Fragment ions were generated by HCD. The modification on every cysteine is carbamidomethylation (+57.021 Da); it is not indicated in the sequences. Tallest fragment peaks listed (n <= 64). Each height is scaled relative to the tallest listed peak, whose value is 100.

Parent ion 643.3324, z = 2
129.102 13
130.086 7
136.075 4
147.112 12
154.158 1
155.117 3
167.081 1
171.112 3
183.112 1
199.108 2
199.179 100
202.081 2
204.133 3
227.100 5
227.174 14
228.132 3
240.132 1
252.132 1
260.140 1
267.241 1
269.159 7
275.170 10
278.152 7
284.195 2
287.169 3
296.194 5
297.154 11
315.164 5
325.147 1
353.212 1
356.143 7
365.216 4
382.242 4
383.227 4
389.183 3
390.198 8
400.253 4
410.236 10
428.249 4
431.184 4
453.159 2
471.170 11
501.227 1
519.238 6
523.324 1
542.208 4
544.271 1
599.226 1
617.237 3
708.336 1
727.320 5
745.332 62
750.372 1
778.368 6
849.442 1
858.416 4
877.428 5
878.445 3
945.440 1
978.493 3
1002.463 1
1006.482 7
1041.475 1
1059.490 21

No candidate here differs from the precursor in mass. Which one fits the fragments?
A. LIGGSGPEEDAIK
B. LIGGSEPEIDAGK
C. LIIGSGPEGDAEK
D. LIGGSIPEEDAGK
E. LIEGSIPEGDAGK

Option D. The b and y ion matches total 8 for A, 11 for B, 5 for C, 13 for D and 6 for E.

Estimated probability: 99%
Marked peaks: a2 199.18, y7 745.33, y11 1059.49, b2 227.17, y1-H2O 129.10, y1 147.11, internal PEED 471.17, b5-H2O 410.24, y3 275.17, y4 390.20, y1-NH3 130.09, internal PEE 356.14, y5 519.24, internal PE 227.10, y7-H2O 727.32, internal IGGS 315.16, a5 400.25, b5 428.25, internal PEEDA 542.21, y8 858.42, y2 204.13, internal IG 171.11, internal IGG 228.13, internal PE-CO 199.11, b3 284.20, internal GGS 202.08, y10 1002.46, y11-H2O 1041.48, y9 945.44, y5-H2O 501.23, b6-H2O 523.32, internal PEEDAG 599.23